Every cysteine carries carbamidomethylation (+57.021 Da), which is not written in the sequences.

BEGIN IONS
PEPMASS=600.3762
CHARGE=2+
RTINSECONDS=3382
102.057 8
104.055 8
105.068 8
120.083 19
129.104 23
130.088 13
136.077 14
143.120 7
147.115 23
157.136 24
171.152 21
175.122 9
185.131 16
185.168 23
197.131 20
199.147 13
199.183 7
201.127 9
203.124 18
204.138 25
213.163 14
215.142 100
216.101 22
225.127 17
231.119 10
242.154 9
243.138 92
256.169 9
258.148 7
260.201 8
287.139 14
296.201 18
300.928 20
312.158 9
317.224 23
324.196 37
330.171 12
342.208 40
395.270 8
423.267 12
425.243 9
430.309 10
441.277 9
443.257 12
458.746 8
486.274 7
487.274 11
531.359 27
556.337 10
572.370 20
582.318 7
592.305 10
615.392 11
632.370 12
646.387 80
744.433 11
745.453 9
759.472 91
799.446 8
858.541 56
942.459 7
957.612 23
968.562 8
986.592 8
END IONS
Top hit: ELVVLN[Deamidated]TLLGK - 99%
Modifications: deamidation on N6; Molecular formula: C55H98N12O17; Calculated monoisotopic mass: 1198.7173 Da; Mass error: +17.1 ppm; Intensity explained: 65%; Backbone bonds with an ion: 9 of 10; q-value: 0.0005; Source protein: Catabolite control protein A (ccpA, A0A1D2KYW2); Position in protein: 105-115; Protein's organism: Brochothrix thermosphacta; Measured neutral mass: 1198.738 Da; Order taken from the database: E1-L2
Peaks accounted for: a2 = 215.142, b2 = 243.138, y7 = 759.472, y6 = 646.387, y8 = 858.541, b3 = 342.208, b3-H2O = 324.196, y5 = 531.359, y2 = 204.138, y3 = 317.224, int. LV-CO = 185.168, y1 = 147.115, y9 = 957.612, y1-H2O = 129.104, int. VV-CO = 171.152, b2-H2O = 225.127, int. LV = 213.163, y1-NH3 = 130.088, int. VV = 199.147, int. LN[Deamidated]TL = 443.257, b4-H2O = 423.267, int. LN[Deamidated]T = 330.171, y4 = 430.309, int. LN[Deamidated]T-H2O = 312.158, b4 = 441.277, a1 = 102.057

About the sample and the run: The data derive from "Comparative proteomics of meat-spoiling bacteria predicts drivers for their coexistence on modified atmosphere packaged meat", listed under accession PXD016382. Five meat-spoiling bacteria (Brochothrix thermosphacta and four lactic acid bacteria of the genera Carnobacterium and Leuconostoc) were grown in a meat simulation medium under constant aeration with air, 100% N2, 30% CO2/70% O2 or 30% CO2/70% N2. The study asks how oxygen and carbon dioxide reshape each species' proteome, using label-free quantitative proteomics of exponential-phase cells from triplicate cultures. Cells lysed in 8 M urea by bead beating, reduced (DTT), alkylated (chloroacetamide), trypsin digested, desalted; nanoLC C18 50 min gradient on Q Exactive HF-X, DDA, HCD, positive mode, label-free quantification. Digestion enzyme: trypsin. MS instrument: Q Exactive HF-X | fragmentation: HCD.